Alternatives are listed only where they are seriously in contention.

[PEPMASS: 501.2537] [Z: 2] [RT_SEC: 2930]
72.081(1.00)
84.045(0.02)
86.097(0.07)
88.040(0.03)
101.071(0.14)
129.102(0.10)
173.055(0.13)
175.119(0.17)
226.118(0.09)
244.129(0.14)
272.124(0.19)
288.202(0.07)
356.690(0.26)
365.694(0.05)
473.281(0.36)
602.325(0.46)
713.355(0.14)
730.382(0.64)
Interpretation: DGVQEGQLR
ID confidence: highly likely
Lower-ranked matches: DGVQEGQIR (less likely)
Modifications: none; Precursor mass error: -0.9 ppm; Intensity explained: 95%; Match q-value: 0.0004; Observed mass: 1000.493 Da; Order not shown by the fragments: D1-G2, G6-Q7
Fragment assignments for the first candidate:
immonium V: 72.081
immonium E-H2O: 84.045
immonium L/I: 86.097
a1: 88.040
immonium Q: 101.071
b2: 173.055
y1: 175.119
a3: 244.129
b3: 272.124
y2: 288.202
y6-H2O++: 356.690
y6++: 365.694
y4: 473.281
y5: 602.325
y6-NH3: 713.355
y6: 730.382

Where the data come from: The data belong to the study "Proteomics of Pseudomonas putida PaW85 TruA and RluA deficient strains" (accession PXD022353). The sample analysed here came from Pseudomonas putida KT2440. Sample conditions: strain: PaW85 (KT2440 isogenic); material: whole cells; genotype: truA deletion; medium: M9 glucose + casamino acids; time: mid-log phase. The peptides result from digestion with trypsin. Mass spectrometer: LTQ Orbitrap XL.